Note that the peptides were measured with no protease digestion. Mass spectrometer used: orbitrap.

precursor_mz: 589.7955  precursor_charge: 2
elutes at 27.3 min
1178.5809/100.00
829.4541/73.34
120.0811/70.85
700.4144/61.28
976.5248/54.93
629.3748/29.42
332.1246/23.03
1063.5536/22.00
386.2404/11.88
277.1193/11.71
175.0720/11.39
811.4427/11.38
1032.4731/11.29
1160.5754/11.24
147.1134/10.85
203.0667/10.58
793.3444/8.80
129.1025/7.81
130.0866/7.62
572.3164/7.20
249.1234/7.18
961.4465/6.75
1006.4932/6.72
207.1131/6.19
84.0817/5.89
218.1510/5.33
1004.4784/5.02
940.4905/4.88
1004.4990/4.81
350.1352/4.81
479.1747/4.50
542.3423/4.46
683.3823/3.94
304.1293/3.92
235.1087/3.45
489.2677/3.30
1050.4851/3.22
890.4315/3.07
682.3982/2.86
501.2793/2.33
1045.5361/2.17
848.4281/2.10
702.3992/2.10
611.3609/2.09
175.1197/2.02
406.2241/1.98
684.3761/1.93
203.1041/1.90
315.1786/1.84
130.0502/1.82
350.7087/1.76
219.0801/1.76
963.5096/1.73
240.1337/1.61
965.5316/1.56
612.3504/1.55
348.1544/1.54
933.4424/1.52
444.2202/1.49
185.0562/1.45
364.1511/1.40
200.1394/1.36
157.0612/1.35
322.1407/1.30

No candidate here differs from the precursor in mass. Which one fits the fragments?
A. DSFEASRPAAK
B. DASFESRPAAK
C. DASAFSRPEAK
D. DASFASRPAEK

Option A.

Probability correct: 0.99
Fragment assignments: 147.1134 is y1, 218.1510 is y2, 386.2404 is y4, 542.3423 is y5, 629.3748 is y6, 700.4144 is y7, 350.7087 is y7++, 829.4541 is y8, 976.5248 is y9, 1063.5536 is y10, 203.0667 is b2, 350.1352 is b3, 479.1747 is b4, 793.3444 is b7, 961.4465 is b9, 1032.4731 is b10, 129.1025 is y1-H2O, 130.0866 is y1-NH3, 200.1394 is y2-H2O, 611.3609 is y6-H2O, 612.3504 is y6-NH3, 682.3982 is y7-H2O, 683.3823 is y7-NH3, 811.4427 is y8-H2O, 406.2241 is y8-H2O++, 1045.5361 is y10-H2O, 185.0562 is b2-H2O, 332.1246 is b3-H2O, 175.0720 is a2, 322.1407 is a3, 933.4424 is a9, 1004.4784 is a10, 1178.5809 is precursor, 207.1131 is int(SF-CO), 235.1087 is int(SF), 240.1337 is int(PAA), 249.1234 is int(FE-CO), 277.1193 is int(FE), 315.1786 is int(ASR), 348.1544 is int(FEA), 364.1511 is int(SFE), 444.2202 is int(EASR), 84.0817 is imm. K-NH3, 120.0811 is imm. F